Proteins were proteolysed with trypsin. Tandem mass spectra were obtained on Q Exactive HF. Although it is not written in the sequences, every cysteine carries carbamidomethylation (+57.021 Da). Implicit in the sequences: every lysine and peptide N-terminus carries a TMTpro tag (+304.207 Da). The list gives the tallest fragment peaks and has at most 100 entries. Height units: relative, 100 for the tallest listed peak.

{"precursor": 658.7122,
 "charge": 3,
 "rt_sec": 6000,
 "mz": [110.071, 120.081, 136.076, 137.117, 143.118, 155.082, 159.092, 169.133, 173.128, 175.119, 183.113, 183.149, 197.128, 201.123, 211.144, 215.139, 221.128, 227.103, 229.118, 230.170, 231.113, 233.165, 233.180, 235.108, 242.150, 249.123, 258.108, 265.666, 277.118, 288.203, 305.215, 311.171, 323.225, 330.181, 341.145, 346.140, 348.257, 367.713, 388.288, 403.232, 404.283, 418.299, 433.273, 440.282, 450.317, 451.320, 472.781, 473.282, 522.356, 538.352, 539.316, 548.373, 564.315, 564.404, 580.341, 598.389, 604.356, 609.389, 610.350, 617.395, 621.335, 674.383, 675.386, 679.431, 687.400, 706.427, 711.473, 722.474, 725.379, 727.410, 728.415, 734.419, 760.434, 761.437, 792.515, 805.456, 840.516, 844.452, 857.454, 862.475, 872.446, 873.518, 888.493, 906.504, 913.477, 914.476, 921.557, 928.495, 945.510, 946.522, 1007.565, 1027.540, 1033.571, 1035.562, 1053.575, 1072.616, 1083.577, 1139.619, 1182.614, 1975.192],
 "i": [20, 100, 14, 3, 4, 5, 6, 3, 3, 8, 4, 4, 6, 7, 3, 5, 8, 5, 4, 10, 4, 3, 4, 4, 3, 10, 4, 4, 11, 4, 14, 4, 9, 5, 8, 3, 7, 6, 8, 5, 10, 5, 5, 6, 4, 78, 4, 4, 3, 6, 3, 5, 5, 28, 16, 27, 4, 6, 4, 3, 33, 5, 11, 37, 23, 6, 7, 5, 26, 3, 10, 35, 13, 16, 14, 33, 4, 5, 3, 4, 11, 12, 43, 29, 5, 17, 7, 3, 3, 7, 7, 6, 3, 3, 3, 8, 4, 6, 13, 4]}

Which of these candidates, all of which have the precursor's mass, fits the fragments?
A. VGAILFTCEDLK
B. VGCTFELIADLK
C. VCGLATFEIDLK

Answer: C

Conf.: near certain
Peak identities: y1 +K 451.320, y2 +L 564.404, y3 +D 679.431, y4 +I 792.515, y5 +E 921.557, b1 +V 404.283, b2 +C 564.315, b3 +G 621.335, b4 +L 734.419, b5 +A 805.456, b6 +T 906.504, b7 +F 1053.575, b8 +E 1182.614, b6-H2O 888.493, b7-H2O 1035.562, a4 706.427, internal ID-CO 201.123, internal TF-CO 221.128, internal ID 229.118, internal TF-H2O 231.113, internal GLA 242.150, internal TF 249.123, internal FE 277.118, immonium F 120.081, cleaved tag 305.215
Probable second peptide in the scan: GAFFEGLGNVASVELR (3+), giving y1 175.119, y2 288.203, b2 433.273, b3 580.341, y6 674.383, b4 727.410, b6 913.477, b8 1083.577